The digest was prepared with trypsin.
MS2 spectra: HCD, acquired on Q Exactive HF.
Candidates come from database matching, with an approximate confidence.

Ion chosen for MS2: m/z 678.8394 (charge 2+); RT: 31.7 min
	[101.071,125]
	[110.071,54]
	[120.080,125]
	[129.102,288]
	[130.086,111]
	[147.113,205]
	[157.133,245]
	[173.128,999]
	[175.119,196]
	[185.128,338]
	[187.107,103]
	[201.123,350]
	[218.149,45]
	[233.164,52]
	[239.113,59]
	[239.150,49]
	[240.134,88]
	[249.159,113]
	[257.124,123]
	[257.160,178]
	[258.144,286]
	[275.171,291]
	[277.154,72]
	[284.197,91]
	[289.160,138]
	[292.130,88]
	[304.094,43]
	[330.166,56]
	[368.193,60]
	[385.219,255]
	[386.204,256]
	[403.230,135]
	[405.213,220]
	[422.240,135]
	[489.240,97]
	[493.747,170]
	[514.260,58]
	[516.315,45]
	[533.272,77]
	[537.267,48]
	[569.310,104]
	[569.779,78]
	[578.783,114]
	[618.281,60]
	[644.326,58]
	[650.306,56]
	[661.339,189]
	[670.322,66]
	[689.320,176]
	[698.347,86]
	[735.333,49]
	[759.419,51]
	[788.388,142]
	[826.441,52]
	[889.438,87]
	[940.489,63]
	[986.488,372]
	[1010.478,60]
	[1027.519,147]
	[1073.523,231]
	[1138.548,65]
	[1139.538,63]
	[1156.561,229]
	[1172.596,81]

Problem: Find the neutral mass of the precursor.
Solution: Multiplying (m/z − 1.00728) by 2 gives a neutral mass of 1355.664 Da.

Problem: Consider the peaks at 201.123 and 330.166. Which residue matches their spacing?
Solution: Observed 129.043, residue mass 129.043, matched to glutamate (E).

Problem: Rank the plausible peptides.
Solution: SIESNKEFFQK, 0.90

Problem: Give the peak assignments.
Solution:
Q immonium 101.071
F immonium 120.080
y1-18 129.102
y1-17 130.086
y1 147.113
a2 173.128
b2 201.123
y2-18 257.160
y2-17 258.144
y2 275.171
b3 330.166
y3-17 405.213
y3 422.240
y8^2 514.260
y4 569.310
y9-18^2 569.779
y9^2 578.783
precursor-17^2 670.322
y5 698.347
b7 788.388
y6 826.441
y7 940.489
y8-17 1010.478
y8 1027.519
y9-18 1138.548
y9-17 1139.538
y9 1156.561
Probable second peptide in the scan: AIVSPTVAEGQER (2+), giving y1 175.119, b2 185.128, b3 284.197, y4 489.240, y5 618.281, y6 689.320, y8 889.438, y9 986.488, y10 1073.523, y11 1172.596